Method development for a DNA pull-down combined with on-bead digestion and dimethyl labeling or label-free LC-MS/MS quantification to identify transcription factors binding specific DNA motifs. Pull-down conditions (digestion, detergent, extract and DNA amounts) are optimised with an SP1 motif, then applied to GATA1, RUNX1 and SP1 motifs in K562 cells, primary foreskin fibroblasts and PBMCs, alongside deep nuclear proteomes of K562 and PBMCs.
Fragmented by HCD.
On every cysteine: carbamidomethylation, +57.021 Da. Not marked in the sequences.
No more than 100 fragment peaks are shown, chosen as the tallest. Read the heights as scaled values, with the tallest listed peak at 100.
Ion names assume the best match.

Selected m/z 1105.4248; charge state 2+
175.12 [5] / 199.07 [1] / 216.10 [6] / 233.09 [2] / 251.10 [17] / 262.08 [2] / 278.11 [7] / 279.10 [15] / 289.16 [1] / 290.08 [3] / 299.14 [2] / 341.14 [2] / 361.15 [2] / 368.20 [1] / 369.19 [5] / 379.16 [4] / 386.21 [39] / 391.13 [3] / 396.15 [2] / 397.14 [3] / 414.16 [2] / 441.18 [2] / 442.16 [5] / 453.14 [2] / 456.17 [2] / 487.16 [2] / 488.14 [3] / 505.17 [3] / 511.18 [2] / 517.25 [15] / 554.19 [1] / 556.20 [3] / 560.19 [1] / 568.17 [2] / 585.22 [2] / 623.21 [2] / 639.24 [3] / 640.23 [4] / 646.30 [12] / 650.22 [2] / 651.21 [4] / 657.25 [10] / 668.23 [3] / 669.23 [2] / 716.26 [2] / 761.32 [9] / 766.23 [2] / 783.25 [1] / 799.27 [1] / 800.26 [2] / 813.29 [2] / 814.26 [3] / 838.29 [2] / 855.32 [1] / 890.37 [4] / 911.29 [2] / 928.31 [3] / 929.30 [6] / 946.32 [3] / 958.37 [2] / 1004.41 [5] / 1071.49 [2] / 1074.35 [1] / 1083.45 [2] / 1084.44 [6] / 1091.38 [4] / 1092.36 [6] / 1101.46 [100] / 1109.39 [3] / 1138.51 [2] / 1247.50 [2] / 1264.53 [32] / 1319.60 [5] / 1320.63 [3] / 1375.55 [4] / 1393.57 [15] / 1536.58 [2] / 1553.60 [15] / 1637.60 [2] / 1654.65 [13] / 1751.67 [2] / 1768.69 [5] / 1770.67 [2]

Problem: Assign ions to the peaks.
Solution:
175.12 → y1 +R
289.16 → y2 +N
386.21 → y3 +P
517.25 → y4 +M
646.30 → y5 +E
761.32 → y6 +D
890.37 → y7 +E
1004.41 → y8 +N
1101.46 → y9 +P
1264.53 → y10 +Y
1393.57 → y11 +E
1553.60 → y12 +C
1654.65 → y13 +T
1768.69 → y14 +N
279.10 → b2 +DY
442.16 → b3 +Y
556.20 → b4 +N
657.25 → b5 +T
946.32 → b7 +CE
1109.39 → b8 +Y
368.20 → y3-H2O
369.19 → y3-NH3
1083.45 → y9-H2O
1084.44 → y9-NH3
1247.50 → y10-NH3
1375.55 → y11-H2O
1536.58 → y12-NH3
1751.67 → y14-NH3
639.24 → b5-H2O
799.27 → b6-H2O
800.26 → b6-NH3
928.31 → b7-H2O
929.30 → b7-NH3
1091.38 → b8-H2O
1092.36 → b8-NH3
251.10 → a2
414.16 → a3
216.10 → internal NT
262.08 → internal TC
278.11 → internal YN
290.08 → internal CE
341.14 → internal PNE
361.15 → internal YNT-H2O
379.16 → internal YNT
391.13 → internal TCE
441.18 → internal YYN
453.14 → internal CEY
456.17 → internal PNED
505.17 → internal NTCE
554.19 → internal TCEY
585.22 → internal PNEDE
716.26 → internal PNEDEM

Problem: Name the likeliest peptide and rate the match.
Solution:
  DYYNTCEYPNEDEMPNR [confident]

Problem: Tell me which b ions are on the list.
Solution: b2, b3, b4, b5, b7 and b8.

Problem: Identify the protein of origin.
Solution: Serrate RNA effector molecule homolog (SRRT, Q9BXP5), residues 623 to 639.